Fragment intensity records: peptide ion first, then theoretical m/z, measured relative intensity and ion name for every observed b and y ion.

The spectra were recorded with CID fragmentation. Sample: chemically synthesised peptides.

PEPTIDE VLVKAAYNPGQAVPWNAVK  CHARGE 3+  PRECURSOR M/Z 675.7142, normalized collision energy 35
213.16 50 b2
246.18 10 y2
312.23 40 b3
317.22 10 y3
357.70 170 y6²⁺
373.23 10 b7²⁺
407.23 30 y7²⁺
430.26 10 b8²⁺
431.26 10 y4
506.78 20 y9²⁺
507.29 20 b10²⁺
511.36 20 b5
535.29 70 y10²⁺
571.32 110 b11²⁺
583.82 300 y11²⁺
606.84 270 b12²⁺
617.34 90 y5
640.84 30 y12²⁺
656.37 430 b13²⁺
714.39 999 y6
745.46 20 b7
757.89 30 y14²⁺
797.94 40 b15²⁺
813.46 120 y7
854.96 10 b16²⁺
857.46 360 y16²⁺
859.50 230 b8
884.50 120 y8
890.48 110 b17²⁺
906.99 969 y17²⁺
940.01 240 b18²⁺
956.56 20 b9
963.53 30 y18²⁺
1013.58 30 b10
1069.58 10 y10
1166.63 10 y11
1212.67 40 b12
1311.74 40 b13

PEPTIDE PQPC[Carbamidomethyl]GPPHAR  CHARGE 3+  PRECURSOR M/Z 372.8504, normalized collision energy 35
226.12 180 b2
289.16 20 y5²⁺
317.67 20 y6²⁺
383.21 10 y3
397.69 20 y7²⁺
446.22 999 y8²⁺
480.27 60 y4
540.22 30 b5
577.32 10 y5
634.34 50 y6

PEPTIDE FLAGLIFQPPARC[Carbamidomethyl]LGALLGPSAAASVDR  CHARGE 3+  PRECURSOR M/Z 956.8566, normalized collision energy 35
389.22 10 b4
437.22 30 y9²⁺
476.25 40 y4
502.30 30 b5
522.28 20 y11²⁺
547.28 20 y5
578.82 10 y12²⁺
615.39 60 b6
618.32 60 y6
689.36 40 y7
736.40 30 b13²⁺
762.45 40 b7
776.39 40 y8
779.41 20 y16²⁺
792.94 50 b14²⁺
821.45 40 b15²⁺
856.97 300 b16²⁺
873.44 699 y9
890.51 140 b8
892.98 20 y18²⁺
913.51 619 b17²⁺
930.46 999 y10
941.50 30 y19²⁺
970.05 160 b18²⁺
987.57 10 b9
990.03 539 y20²⁺
998.56 619 b19²⁺
1043.55 210 y11
1047.09 30 b20²⁺
1054.06 80 y21²⁺
1084.62 20 b10
1090.61 20 b21²⁺
1126.12 20 b22²⁺
1127.59 240 y22²⁺
1155.66 10 b11
1156.63 40 y12
1161.64 70 b23²⁺
1184.13 130 y23²⁺
1197.16 40 b24²⁺
1240.68 50 y24²⁺
1269.19 80 y25²⁺
1284.69 30 y14
1290.21 10 b26²⁺
1304.71 50 y26²⁺
1311.76 10 b12
1347.73 10 b27²⁺

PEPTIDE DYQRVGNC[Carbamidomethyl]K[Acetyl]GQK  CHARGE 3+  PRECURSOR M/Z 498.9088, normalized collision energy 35
251.65 60 y4²⁺
279.10 100 b2
282.13 20 b4²⁺
331.67 20 b5²⁺
332.19 50 y3
360.18 30 b6²⁺
388.69 30 y6²⁺
407.16 20 b3
417.20 50 y7²⁺
466.73 30 y8²⁺
544.79 270 y9²⁺
563.26 20 b4
582.27 30 b9²⁺
608.81 999 y10²⁺
610.78 20 b10²⁺
662.33 60 y5
674.81 70 b11²⁺
690.35 40 y11²⁺
719.35 10 b6
776.37 30 y6
833.39 40 y7

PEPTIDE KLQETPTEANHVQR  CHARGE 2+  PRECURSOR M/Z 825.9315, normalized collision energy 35
303.18 27 y2
370.24 40 b3
402.25 27 y3
477.74 40 y8²⁺
499.29 67 b4
526.27 67 y9²⁺
539.30 54 y4
576.79 13 y10²⁺
600.34 149 b5
653.35 108 y5
697.39 54 b6
724.38 216 y6
738.88 40 b13²⁺
761.88 257 y13²⁺
798.44 67 b7
853.43 67 y7
927.48 108 b8
998.52 54 b9
1051.53 999 y9
1112.56 40 b10
1152.58 283 y10
1249.62 54 b11
1281.62 216 y11
1348.69 13 b12
1409.68 27 y12
1476.74 40 b13

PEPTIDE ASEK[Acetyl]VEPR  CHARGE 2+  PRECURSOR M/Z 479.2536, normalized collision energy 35
159.08 30 b2
175.12 40 y1
272.17 999 y2
288.12 20 b3
335.70 50 y5²⁺
392.20 30 b7²⁺
400.22 480 y6²⁺
401.21 869 y3
443.74 180 y7²⁺
458.22 330 b4
500.28 619 y4
557.29 450 b5
670.39 290 y5
686.34 470 b6
783.39 20 b7
799.43 140 y6

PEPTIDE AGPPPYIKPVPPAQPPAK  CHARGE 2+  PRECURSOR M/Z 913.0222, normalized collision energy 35
315.20 50 y3
323.17 20 b4
412.26 509 y4
452.77 40 y9²⁺
540.31 50 y5
565.34 40 y11²⁺
583.29 50 b6
611.35 20 y6
643.37 50 b13²⁺
696.37 500 b7
703.41 10 y13²⁺
707.40 20 b14²⁺
751.94 30 y14²⁺
755.92 50 b15²⁺
800.47 200 y15²⁺
804.45 40 b16²⁺
805.46 360 y8
824.47 80 b8
839.97 40 b17²⁺
848.99 999 y16²⁺
877.50 70 y17²⁺
904.53 210 y9
1001.58 549 y10
1020.59 230 b10
1129.67 300 y11
1242.76 50 y12
1285.73 170 b13
1405.82 20 y13
1413.79 480 b14
1502.87 40 y14
1599.93 40 y15

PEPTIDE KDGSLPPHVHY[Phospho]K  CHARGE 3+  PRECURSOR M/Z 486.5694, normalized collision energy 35
147.11 20 y1
194.59 20 b4²⁺
244.13 70 b2
264.10 30 y3²⁺
299.66 30 b6²⁺
301.15 70 b3
313.64 60 y4²⁺
348.19 20 b7²⁺
382.17 50 y5²⁺
388.18 40 b4
390.14 100 y2
416.72 330 b8²⁺
430.69 70 y6²⁺
466.25 220 b9²⁺
479.22 440 y7²⁺
501.27 120 b5
527.20 260 y3
534.78 50 b10²⁺
535.76 80 y8²⁺
579.28 30 y9²⁺
598.32 50 b6
607.79 480 y10²⁺
626.27 270 y4
656.30 280 b11²⁺
665.30 999 y11²⁺
695.37 50 b7
763.33 80 y5
832.43 60 b8
860.38 80 y6
957.43 150 y7
1068.56 10 b10